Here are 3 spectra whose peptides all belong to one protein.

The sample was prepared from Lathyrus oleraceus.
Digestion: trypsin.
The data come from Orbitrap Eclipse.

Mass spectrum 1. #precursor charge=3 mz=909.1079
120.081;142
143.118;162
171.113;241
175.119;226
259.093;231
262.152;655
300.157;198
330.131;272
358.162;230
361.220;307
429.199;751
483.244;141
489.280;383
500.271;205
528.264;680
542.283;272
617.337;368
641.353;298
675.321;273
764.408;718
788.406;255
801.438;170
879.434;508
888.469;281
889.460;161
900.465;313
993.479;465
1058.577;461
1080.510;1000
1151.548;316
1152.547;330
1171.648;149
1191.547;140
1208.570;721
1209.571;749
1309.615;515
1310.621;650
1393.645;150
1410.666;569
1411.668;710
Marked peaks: imm. F (120.081), a(2) (143.118), b(2) (171.113), y(1) (175.119), int. EE (259.093), y(2) (262.152), b(3) (300.157), int. AEE (330.131), int. EEV (358.162), y(3) (361.220), b(4) (429.199), y(4) (489.280), a(5) (500.271), b(5) (528.264), y(5) (617.337), b(6) (641.353), y(6) (764.408), y(7) (879.434), y(8) (993.479), y(9) (1080.510), y(10) (1151.548), y(10) iso1 (1152.547), y(11)-NH3 (1191.547), y(11) (1208.570), y(11) iso1 (1209.571), y(12) (1309.615), y(12) iso1 (1310.621), y(13)-NH3 (1393.645), y(13) (1410.666), y(13) iso1 (1411.668)
Leading candidate: VAEEVIFGQENVTTGASNDFQQVSR [0.99]

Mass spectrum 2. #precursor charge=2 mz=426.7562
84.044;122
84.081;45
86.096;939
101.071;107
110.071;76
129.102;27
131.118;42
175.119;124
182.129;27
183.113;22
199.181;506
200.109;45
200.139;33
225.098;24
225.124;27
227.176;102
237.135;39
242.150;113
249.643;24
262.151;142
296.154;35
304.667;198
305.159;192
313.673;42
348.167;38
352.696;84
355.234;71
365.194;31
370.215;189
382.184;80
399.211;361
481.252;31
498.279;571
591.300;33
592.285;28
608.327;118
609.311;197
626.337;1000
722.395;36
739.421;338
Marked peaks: imm. Q-NH3 (84.044), imm. L/I (86.096), imm. Q (101.071), imm. H (110.071), y(1) (175.119), a(2) (199.181), int. HS (225.098), b(2) (227.176), int. VH (237.135), int. LQ (242.150), y(4)++ (249.643), y(2) (262.151), y(5)-H2O++ (304.667), y(5)-NH3++ (305.159), y(5)++ (313.673), b(3) (355.234), int. QVH (365.194), y(6)++ (370.215), y(3)-NH3 (382.184), y(3) (399.211), y(4)-NH3 (481.252), y(4) (498.279), y(5)-H2O (608.327), y(5)-NH3 (609.311), y(5) (626.337), y(6)-NH3 (722.395), y(6) (739.421)
Leading candidate: ILQVHSR [0.99]

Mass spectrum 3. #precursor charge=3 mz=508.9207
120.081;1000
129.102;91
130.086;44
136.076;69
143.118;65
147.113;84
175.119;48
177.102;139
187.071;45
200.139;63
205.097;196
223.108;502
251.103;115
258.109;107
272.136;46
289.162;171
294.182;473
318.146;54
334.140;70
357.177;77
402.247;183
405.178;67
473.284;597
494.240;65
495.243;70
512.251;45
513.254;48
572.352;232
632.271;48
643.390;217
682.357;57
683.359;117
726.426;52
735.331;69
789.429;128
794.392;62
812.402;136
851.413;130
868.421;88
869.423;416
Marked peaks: imm. Y (136.076), y(1) (175.119), a(2) (223.108), b(2) (251.103), y(3)-NH3 (272.136), y(3) (289.162), int. LEN (357.177), y(4) (402.247), y(5) (473.284), y(6) (572.352), y(7) (643.390), y(8)-CH4SO (726.426), b(6) (735.331)
Leading candidate: SYLENQM[Oxidation]AVALGGR [0.99]

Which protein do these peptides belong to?
AAA+ ATPase domain-containing protein (KIW84_050337, A0A9D5A987, Pisum sativum).

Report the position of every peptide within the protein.
ILQVHSR (437-443), SYLENQMAVALGGR (570-583), VAEEVIFGQENVTTGASNDFQQVSR (584-608).

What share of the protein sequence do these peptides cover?
6% (46 of 713 residues).